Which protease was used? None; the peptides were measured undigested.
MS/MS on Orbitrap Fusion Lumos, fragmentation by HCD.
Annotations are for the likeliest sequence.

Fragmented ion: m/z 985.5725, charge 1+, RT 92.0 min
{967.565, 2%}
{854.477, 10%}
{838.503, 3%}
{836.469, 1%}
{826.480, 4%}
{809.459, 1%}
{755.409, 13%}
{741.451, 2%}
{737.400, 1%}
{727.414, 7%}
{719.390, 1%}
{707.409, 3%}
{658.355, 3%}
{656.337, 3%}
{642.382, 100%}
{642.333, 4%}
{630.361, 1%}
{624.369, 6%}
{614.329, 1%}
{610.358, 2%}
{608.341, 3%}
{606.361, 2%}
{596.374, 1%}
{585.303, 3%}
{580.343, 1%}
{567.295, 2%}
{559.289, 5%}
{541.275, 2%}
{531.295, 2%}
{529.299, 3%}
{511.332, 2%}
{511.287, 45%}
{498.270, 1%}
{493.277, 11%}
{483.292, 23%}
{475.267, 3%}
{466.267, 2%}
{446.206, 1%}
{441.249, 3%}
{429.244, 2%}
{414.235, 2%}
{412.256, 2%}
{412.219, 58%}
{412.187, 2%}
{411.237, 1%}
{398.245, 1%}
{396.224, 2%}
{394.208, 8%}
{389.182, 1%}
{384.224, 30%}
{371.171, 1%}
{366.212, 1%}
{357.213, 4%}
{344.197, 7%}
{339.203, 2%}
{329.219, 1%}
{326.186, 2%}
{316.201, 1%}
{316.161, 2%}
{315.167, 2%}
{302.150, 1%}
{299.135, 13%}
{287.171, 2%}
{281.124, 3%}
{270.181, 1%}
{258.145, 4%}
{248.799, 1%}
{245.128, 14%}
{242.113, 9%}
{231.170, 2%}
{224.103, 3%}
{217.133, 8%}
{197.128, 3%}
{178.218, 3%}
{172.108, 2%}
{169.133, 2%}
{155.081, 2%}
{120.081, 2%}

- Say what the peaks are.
  642.382 y7 | 412.219 internal-PGSGL | 511.287 internal-PGSGLV | 245.128 b2 | 299.135 internal-PGSG | 755.409 b8 | 854.477 b9 | 242.113 internal-PGS | 217.133 a2 | 727.414 a8 | 344.197 b3 | 624.369 y7-H2O | 826.480 a9 | 357.213 internal-SGLV | 258.145 internal-SGL | 224.103 internal-PGS-H2O | 585.303 b6 | 441.249 b4 | 838.503 y9 | 315.167 internal-GSGL | 231.170 y2 | 967.565 parent-H2O | 741.451 y8 | 120.081 immonium F | 567.295 b6-H2O | 316.201 a3 | 836.469 b9-H2O | 498.270 b5 | 270.181 internal-GLV | 737.400 b8-H2O

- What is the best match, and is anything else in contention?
  FPVPGSGLVL (confident)

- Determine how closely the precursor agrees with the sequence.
  Since the calculated m/z is 985.5717, the error works out to +0.8 ppm.

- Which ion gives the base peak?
  m/z 642.382 = y7; the last 7 residues (PGSGLVL), charge 1+.

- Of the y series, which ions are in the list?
  y2, y7, y8 and y9.